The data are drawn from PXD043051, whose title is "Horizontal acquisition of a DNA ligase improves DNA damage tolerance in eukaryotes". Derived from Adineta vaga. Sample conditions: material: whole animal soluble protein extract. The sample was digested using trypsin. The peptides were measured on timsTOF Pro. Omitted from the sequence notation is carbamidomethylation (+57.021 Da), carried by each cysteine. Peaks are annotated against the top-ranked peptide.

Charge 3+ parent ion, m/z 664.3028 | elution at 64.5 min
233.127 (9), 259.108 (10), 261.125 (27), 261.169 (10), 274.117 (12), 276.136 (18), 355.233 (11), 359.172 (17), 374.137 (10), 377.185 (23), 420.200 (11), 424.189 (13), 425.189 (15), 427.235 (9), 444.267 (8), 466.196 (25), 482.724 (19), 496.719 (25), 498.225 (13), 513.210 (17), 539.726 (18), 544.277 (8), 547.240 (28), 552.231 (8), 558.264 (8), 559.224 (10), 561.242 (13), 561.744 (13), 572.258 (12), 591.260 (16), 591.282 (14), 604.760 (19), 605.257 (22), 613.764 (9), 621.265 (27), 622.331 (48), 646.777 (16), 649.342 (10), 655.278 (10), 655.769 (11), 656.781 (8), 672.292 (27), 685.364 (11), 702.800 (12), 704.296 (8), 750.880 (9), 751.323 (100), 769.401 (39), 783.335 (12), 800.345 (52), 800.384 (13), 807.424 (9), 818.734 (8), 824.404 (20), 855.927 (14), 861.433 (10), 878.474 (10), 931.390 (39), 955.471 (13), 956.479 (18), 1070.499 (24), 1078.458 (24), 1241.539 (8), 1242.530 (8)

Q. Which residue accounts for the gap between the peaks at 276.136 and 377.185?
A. With a residue mass of 101.048, threonine (T) matches the gap of 101.049.

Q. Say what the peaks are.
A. {"b2-NH3": 259.11, "b2": 276.14, "b3-H2O": 359.17, "b3": 377.19, "y3": 420.20, "PYY internal": 424.19, "y7 2+": 466.20, "y8 2+": 539.73, "y9 2+": 621.27, "y5": 672.29, "y10 2+": 702.80, "y11 2+": 751.32, "y6-NH3": 783.34, "y6": 800.35, "y7": 931.39, "y8": 1078.46, "y9": 1241.54}

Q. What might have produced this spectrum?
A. {"FQTIPYYFMQDHNMR": "high"}

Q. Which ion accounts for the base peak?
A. The peak at m/z 751.323 comes from y11 2+, that is, the last 11 residues (PYYFMQDHNMR), charge 2+.

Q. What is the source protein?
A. Bms1-type G domain-containing protein (JYZ213_LOCUS10200, A0A813Z701, Adineta steineri), residues 1289 to 1303 (shared; other genes: 8).